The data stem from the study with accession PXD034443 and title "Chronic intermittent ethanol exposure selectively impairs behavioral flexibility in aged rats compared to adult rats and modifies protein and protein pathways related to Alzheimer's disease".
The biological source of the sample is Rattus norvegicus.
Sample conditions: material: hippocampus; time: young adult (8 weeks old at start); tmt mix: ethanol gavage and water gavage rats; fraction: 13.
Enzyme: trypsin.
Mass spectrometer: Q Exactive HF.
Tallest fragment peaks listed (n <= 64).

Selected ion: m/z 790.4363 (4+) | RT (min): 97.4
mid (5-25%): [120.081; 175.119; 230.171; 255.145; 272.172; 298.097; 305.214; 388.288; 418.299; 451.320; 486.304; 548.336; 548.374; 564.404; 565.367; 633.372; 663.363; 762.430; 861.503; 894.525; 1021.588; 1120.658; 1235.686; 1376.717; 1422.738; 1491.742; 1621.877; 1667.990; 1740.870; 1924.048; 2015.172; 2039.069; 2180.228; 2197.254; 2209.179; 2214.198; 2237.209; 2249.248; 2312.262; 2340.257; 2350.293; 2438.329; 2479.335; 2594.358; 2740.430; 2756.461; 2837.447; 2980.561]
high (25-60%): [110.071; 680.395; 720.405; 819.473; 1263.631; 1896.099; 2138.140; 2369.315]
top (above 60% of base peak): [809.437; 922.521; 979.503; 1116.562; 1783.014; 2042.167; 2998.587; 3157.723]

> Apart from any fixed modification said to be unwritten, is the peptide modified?
Yes, specifically a TMTpro tag on the N-terminus, a TMTpro tag on K9 and carbamidomethylation on C14.

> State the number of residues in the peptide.
It contains 21 residues.

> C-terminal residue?
Arginine, symbol R.

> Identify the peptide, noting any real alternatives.
[+304.2071]-LFDELVVDK[+304.2071]DLFHC[+57.0215]VSFTIPR
Assignment confidence: very high

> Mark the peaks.
m/z 110.071: immonium H
m/z 120.081: immonium F
m/z 175.119: y1
m/z 255.145: y2-17
m/z 272.172: y2
m/z 298.097: int HC[+57.0215]
m/z 305.214: tag ion
m/z 418.299: b1
m/z 486.304: y4
m/z 548.336: int DK[+304.2071]
m/z 565.367: b2
m/z 633.372: y5
m/z 663.363: int DK[+304.2071]D
m/z 680.395: b3
m/z 720.405: y6
m/z 762.430: int VDK[+304.2071]D
m/z 809.437: b4
m/z 819.473: y7
m/z 894.525: a5
m/z 922.521: b5
m/z 979.503: y8
m/z 1021.588: b6
m/z 1116.562: y9
m/z 1120.658: b7
m/z 1235.686: b8
m/z 1263.631: y10
m/z 1376.717: y11
m/z 1491.742: y12
m/z 1667.990: b9
m/z 1783.014: b10
m/z 1896.099: b11
m/z 1924.048: y13
m/z 2039.069: y14
m/z 2138.140: y15
m/z 2180.228: b13
m/z 2237.209: y16
m/z 2312.262: a14
m/z 2340.257: b14
m/z 2350.293: y17
m/z 2479.335: y18
m/z 2594.358: y19
m/z 2756.461: b18-18

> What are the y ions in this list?
y1, y2, y4, y5, y6, y7, y8, y9, y10, y11, y12, y13, y14, y15, y16, y17, y18 and y19.

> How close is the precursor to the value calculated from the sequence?
Theoretical m/z 790.4356; mass error +0.9 ppm.

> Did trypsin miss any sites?
Yes, 1; the enzyme did not cut after K9.

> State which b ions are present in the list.
b1, b2, b3, b4, b5, b6, b7, b8, b9, b10, b11, b13 and b14.